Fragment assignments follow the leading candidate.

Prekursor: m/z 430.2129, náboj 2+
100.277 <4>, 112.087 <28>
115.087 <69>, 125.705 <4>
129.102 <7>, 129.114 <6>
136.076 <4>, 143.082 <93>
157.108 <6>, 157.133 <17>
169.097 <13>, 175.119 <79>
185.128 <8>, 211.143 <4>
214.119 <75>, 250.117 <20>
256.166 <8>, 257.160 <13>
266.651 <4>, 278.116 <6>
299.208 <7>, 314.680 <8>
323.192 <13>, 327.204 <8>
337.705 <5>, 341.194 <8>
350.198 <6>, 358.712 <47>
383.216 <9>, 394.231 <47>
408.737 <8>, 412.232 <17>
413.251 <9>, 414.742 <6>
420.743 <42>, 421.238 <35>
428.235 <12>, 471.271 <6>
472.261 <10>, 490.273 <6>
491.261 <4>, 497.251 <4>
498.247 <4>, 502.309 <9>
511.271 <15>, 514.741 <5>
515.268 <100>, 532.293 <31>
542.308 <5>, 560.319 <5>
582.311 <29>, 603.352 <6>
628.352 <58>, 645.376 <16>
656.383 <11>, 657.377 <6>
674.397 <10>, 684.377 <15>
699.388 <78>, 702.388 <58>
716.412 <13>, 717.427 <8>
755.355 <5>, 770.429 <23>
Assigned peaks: R-NH3 immonium at 112.087, R immonium at 129.114, Y immonium at 136.076, y1-H2O at 157.108, y1 at 175.119, a2 at 250.117, b2 at 278.116, y3 at 383.216, y4 at 511.271, y5 at 582.311
Candidate sequences:
1. NYAQAHR (fairly high, 90%)
Mods: none
Formula: C36H54N14O11
Theoretical neutral mass: 858.4096 Da
Precursor error: +1.9 ppm
Matched intensity: 16%
Protein match: cysteine synthase (Amuc_1301, B2URP0)
Protein positions: 21-27
Precursor neutral mass: 858.411 Da

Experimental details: Origin (species): Akkermansia muciniphila ATCC BAA-835. Recorded for this sample: strain: MucT (ATCC BAA-835); material: cells; medium: basal medium; treatment: vehicle control; time: 12 h. The enzyme used for digestion was trypsin. The instrument in this experiment was Orbitrap Exploris 480; ions were fragmented by HCD.